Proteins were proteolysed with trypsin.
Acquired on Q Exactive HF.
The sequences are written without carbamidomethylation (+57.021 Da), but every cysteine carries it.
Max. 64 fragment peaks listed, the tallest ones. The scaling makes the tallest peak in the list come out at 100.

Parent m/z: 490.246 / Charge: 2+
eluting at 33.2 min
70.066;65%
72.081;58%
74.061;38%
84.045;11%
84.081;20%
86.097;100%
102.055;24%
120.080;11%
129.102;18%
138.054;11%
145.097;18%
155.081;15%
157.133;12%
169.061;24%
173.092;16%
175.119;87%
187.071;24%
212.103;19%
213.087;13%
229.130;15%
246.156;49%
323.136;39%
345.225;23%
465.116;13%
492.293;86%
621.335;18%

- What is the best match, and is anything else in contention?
  EGATEFVAR
Certainty: confident, 99%

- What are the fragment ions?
  immonium V at 72.081; immonium T at 74.061; immonium E-H2O at 84.045; a1 at 102.055; immonium F at 120.080; internal AT-CO at 145.097; internal AT-H2O at 155.081; b2-H2O at 169.061; internal AT at 173.092; y1 at 175.119; b2 at 187.071; y2-NH3 at 229.130; y2 at 246.156; y3 at 345.225; y4 at 492.293; y5 at 621.335